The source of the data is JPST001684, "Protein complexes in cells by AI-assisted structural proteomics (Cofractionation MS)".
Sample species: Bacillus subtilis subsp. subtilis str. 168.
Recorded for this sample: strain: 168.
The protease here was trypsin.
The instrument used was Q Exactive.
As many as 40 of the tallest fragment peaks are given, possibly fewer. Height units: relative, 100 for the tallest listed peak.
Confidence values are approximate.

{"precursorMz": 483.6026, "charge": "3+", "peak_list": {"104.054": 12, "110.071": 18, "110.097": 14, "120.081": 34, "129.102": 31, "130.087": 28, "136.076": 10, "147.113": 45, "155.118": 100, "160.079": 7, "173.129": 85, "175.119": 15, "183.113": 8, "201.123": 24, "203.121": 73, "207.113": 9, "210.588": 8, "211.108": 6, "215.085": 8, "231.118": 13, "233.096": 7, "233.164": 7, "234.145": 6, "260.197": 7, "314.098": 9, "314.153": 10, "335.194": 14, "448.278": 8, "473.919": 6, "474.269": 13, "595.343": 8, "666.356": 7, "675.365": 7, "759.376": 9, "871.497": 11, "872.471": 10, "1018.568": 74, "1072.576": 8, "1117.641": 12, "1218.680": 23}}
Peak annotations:
- 147.113: y1
- 260.197: y2
- 871.497: y8
- 1018.568: y9
- 1117.641: y10
- 1218.680: y11
- 675.365: y12++
- 231.118: b2
- 129.102: y1-H2O
- 130.087: y1-NH3
- 666.356: y12-H2O++
- 314.153: b3-H2O
- 203.121: a2
- 173.129: internal-TV-CO
- 183.113: internal-TV-H2O
- 201.123: internal-TV
- 215.085: internal-MT-H2O
- 233.096: internal-MT
- 104.054: M immonium
- 120.081: F immonium
Proposed peptide: VMTVFGTRPEAIK
Est. probability: 0.99
Modifications: none
Formula: C65H109N17O18S
Calculated mass: 1447.7857 Da
Precursor mass error: +0.2 ppm
Bond coverage: 7 of 12
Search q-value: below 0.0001
Taxon: Bacillus subtilis